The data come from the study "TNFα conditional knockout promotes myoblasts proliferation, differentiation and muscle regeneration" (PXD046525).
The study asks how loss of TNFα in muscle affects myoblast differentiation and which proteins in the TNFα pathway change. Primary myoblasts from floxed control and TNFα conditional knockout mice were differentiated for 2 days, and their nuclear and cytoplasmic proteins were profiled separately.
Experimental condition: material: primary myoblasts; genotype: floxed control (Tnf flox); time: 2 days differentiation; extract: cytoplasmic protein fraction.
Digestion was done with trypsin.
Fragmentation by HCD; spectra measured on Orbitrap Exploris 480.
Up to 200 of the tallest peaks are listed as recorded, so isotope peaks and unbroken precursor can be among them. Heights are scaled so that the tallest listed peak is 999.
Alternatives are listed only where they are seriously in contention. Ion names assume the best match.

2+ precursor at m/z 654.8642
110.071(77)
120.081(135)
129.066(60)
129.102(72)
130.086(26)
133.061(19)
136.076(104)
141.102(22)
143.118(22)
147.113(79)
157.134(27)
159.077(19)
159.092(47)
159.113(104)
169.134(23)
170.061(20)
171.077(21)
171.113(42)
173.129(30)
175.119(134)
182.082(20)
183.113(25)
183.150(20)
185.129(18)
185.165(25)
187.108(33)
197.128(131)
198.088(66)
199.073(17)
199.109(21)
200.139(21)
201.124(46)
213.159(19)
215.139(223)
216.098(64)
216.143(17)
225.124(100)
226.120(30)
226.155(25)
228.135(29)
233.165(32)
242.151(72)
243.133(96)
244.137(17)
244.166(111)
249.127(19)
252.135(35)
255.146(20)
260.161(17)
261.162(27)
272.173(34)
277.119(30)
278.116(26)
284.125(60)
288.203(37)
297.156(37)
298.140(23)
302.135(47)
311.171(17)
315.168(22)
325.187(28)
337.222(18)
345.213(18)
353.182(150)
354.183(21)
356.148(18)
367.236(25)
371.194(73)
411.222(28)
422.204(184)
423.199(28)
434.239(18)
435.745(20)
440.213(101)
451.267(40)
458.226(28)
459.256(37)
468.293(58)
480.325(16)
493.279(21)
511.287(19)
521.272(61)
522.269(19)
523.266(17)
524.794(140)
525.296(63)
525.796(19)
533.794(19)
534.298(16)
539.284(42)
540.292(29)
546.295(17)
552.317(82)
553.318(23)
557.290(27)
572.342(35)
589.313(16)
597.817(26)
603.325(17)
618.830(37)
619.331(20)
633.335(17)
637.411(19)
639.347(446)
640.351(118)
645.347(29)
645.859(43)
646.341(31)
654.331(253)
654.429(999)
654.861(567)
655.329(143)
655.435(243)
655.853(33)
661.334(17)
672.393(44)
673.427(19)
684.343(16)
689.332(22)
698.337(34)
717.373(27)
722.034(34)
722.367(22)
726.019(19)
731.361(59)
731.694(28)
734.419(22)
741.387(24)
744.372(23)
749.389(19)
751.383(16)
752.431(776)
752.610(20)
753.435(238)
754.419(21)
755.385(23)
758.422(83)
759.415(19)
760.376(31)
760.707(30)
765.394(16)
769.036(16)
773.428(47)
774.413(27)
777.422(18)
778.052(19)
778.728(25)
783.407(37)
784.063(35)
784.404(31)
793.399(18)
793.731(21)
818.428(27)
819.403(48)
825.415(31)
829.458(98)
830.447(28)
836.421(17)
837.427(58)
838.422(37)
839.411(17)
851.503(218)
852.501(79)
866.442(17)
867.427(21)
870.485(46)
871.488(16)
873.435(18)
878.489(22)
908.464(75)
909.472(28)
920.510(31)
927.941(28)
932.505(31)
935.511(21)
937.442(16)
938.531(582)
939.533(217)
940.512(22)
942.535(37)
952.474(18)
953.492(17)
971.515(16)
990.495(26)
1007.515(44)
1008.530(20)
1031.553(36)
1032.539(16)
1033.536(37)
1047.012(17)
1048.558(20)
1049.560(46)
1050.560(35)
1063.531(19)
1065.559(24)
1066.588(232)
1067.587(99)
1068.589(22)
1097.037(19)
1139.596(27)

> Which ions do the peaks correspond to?
175.119 (y1) | 288.203 (y2) | 451.267 (y3) | 552.317 (y4) | 639.347 (y5) | 752.431 (y6) | 851.503 (y7) | 938.531 (y8) | 1066.588 (y9) | 533.794 (y9++) | 243.133 (b2) | 371.194 (b3) | 458.226 (b4) | 557.290 (b5) | 434.239 (y3-NH3) | 311.171 (y5-H2O++) | 734.419 (y6-H2O) | 1049.560 (y9-NH3) | 524.794 (y9-H2O++) | 225.124 (b2-H2O) | 353.182 (b3-H2O) | 440.213 (b4-H2O) | 539.284 (b5-H2O) | 215.139 (a2) | 645.859 (parent-H2O++) | 654.861 (parent++) | 159.113 (internal SV-CO) | 173.129 (internal LS-CO) | 183.113 (internal LS-H2O) | 185.165 (internal VL-CO) | 187.108 (internal SV) | 198.088 (internal QS-H2O) | 201.124 (internal LS) | 213.159 (internal VL) | 216.098 (internal QS) | 242.151 (internal LQ) | 297.156 (internal QSV-H2O) | 315.168 (internal QSV) | 136.076 (imm(Y)) | 216.143 (a2 M+1) | 244.137 (b2 M+1) | 354.183 (b3-H2O M+1) | 525.296 (y9-H2O++ M+1) | 525.796 (y9-H2O++ M+2) | 534.298 (y9++ M+1) | 540.292 (b5-H2O M+1) | 553.318 (y4 M+1) | 640.351 (y5 M+1) | 753.435 (y6 M+1) | 852.501 (y7 M+1) | 939.533 (y8 M+1) | 1050.560 (y9-NH3 M+1) | 1067.587 (y9 M+1) | 1068.589 (y9 M+2)

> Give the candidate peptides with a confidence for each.
ELQSVLSTYLR (99%)

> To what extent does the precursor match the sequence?
From the calculated m/z, 654.8615, an error of +4.1 ppm follows.

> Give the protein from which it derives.
Rho guanine nucleotide exchange factor 7 (Arhgef7, Q9ES28), residues 268 to 278.